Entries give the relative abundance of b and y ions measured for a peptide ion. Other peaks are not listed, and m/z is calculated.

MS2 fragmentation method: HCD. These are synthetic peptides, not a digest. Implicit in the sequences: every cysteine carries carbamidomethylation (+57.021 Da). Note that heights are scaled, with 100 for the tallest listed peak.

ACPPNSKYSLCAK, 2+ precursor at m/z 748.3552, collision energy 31
147.113;1.2 y1
218.150;1.1 y2
232.075;9.6 b2
378.179;1.2 b7^2
378.181;1.2 y3
491.265;1.2 y4
535.769;1.2 y9^2
578.297;1.8 y5
584.295;10.0 y10^2
632.821;100.0 y11^2
712.837;3.3 y12^2
741.360;2.4 y6
869.455;0.9 y7
956.487;1.3 y8
1070.530;1.8 y9
1118.530;2.8 b10
1167.583;7.7 y10
1264.635;15.8 y11

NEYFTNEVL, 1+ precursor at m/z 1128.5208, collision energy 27
244.093;50.7 b2
407.156;100.0 b3
554.225;26.9 b4
655.272;47.9 b5
898.358;57.7 b7

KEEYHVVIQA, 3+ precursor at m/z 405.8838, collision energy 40
258.145;3.4 b2
344.158;97.2 b5^2
387.187;3.3 b3
393.693;23.4 b6^2
443.227;4.0 b7^2
550.251;20.5 b4
687.310;100.0 b5
786.378;20.9 b6
885.446;4.0 b7

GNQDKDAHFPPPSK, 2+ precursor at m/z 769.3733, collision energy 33
147.113;5.9 y1
172.072;4.1 b2
234.145;3.5 y2
331.198;22.8 y3
415.157;5.6 b4
428.250;56.4 y4
433.691;4.4 b8^2
507.225;8.1 b9^2
525.303;100.0 y5
543.252;3.2 b5
562.298;3.6 y10^2
604.278;3.5 b11^2
619.812;2.6 y11^2
658.279;4.6 b6
672.372;12.5 y6
729.316;7.1 b7
809.430;3.9 y7
866.375;11.9 b8
880.468;3.8 y8
1013.444;45.5 b9
1110.496;11.7 b10
1123.589;4.6 y10

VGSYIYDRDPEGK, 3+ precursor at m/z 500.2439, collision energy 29
147.113;3.5 y1
157.097;14.0 b2
204.134;15.9 y2
244.129;3.2 b3
333.177;1.1 y3
351.182;1.1 y6^2
407.193;0.5 b4
408.696;0.6 y7^2
430.230;37.6 y4
490.228;9.2 y8^2
520.277;0.2 b5
535.251;0.4 b9^2
545.257;0.8 y5
546.770;15.9 y9^2
628.301;12.9 y10^2
648.299;0.2 b11^2
671.817;34.2 y11^2
676.810;0.3 b12^2
700.328;100.0 y12^2
816.385;2.9 y7
979.448;9.2 y8
1092.532;2.7 y9
1255.595;0.2 y10